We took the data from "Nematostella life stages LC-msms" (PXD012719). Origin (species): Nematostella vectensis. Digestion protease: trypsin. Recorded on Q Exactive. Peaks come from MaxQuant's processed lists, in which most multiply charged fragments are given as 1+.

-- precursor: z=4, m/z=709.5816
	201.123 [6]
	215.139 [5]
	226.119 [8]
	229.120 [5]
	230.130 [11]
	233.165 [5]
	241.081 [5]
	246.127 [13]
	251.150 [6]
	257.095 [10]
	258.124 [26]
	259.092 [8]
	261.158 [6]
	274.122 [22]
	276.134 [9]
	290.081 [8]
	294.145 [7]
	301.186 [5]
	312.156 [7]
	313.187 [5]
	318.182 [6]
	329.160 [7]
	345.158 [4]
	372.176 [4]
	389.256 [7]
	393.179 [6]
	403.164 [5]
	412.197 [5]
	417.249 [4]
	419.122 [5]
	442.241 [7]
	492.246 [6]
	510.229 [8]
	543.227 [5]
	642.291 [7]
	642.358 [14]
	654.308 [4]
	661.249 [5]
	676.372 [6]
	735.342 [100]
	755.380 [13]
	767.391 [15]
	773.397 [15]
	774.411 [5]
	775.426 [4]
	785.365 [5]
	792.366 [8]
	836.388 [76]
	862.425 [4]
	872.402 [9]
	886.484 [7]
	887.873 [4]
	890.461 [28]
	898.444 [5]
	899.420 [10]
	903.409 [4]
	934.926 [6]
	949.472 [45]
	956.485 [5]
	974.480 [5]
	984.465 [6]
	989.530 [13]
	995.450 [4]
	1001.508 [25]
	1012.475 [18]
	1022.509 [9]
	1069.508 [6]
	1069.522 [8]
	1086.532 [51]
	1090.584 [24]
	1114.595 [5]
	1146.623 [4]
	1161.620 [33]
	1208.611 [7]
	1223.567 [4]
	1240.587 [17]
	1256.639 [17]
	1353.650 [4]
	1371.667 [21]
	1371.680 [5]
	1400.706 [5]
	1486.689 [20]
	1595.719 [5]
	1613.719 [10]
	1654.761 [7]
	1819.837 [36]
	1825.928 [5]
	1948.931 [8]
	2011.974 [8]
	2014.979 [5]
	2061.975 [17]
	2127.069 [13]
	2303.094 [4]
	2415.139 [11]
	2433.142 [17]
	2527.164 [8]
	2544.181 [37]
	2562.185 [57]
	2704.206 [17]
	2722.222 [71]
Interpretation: LC[Carbamidomethyl]EEELNKFWDDGLHLTPQGYDR
Assignment confidence: secure, 99%
Molecular formula: C125H183N33O41S | Calculated monoisotopic mass: 2834.2970 Da | Mass error: +0.1 ppm | Intensity explained: 54% | Bonds covered: 14 of 22 | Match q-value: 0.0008 | Precursor neutral mass: 2834.297 Da
Peak labels:
510.229: y4
735.342: y6
836.388: y7
949.472: y8
1086.532: y9
1256.639: y11
1371.667: y12
1486.689: y13
1819.837: y15
2061.975: y17
2433.142: y20
2562.185: y21
2722.222: y22
274.122: b2
403.164: b3
661.249: b5
1069.508: y9-NH3
1353.650: y12-H2O
1654.761: y14-H2O
2415.139: y20-H2O
2544.181: y21-H2O
2704.206: y22-H2O
246.127: a2
215.139: LT internal
226.119: PQ internal
241.081: EE-H2O internal
251.150: LH internal
259.092: EE internal
290.081: C[Carbamidomethyl]E internal
372.176: EEL internal
419.122: C[Carbamidomethyl]EE internal